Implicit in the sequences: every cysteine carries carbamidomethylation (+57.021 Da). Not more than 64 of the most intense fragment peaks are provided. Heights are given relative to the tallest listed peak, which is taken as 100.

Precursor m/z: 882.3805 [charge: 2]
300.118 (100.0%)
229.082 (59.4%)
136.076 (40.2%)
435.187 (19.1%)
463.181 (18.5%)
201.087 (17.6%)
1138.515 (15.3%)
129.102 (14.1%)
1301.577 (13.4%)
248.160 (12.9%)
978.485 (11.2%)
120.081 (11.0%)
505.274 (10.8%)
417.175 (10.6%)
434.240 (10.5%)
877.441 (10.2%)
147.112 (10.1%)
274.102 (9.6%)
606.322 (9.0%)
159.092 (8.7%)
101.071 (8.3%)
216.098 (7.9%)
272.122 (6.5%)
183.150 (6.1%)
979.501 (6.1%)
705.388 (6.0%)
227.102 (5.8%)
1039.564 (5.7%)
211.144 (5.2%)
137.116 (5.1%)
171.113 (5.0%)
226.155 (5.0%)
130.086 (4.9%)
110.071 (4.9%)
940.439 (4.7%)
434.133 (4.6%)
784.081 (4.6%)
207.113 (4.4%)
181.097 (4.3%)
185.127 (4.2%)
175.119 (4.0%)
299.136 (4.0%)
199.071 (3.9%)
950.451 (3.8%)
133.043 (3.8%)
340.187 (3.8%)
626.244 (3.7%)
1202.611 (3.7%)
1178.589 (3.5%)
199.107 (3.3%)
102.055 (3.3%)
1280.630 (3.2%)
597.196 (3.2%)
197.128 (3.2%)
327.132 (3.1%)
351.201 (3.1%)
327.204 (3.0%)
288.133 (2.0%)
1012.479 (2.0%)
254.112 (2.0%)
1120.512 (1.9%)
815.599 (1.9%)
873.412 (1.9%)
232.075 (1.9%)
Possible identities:
- [Delta:H(2)C(2)]-SDAYYCTGDVTAWTK, probability 85%
- none of these, probability 15%
PTMs: an acetaldehyde adduct on the N-terminus | Mass error: -2.5 ppm | Share of listed intensity explained: 73% | Cleavages seen: 12 of 14 | From protein: Poly [ADP-ribose] polymerase 1 (PARP1, P09874) | Location: 306-320 | Species: Homo sapiens
Ions assigned: 300.118 b3, 229.082 b2, 136.076 imm Y, 435.187 a4, 463.181 b4, 201.087 a2, 1138.515 y10, 129.102 y1-H2O, 1301.577 y11, 248.160 y2, 978.485 y9, 505.274 y4, 434.240 y3, 877.441 y8, 147.112 y1, 274.102 internal TGD, 606.322 y5, 159.092 imm W, 272.122 a3, 705.388 y6, 130.086 y1-NH3, 434.133 internal CTGD, 299.136 internal YY-CO, 133.043 imm C(cam), 626.244 b5, 327.132 internal YY, 288.133 internal WT, 1120.512 y10-H2O

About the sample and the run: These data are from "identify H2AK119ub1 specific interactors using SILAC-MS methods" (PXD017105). The sample was sourced from Homo sapiens. Recorded for this sample: strain: HEK293T; material: nuclear extract pull-down; extract: mononucleosome pull-down, in-gel digest; bait: H2AK119ub1 mononucleosome and unmodified H2A mononucleosome mixed. Cleavage enzyme: trypsin. The measurements used Q Exactive as the mass spectrometer and HCD for fragmentation.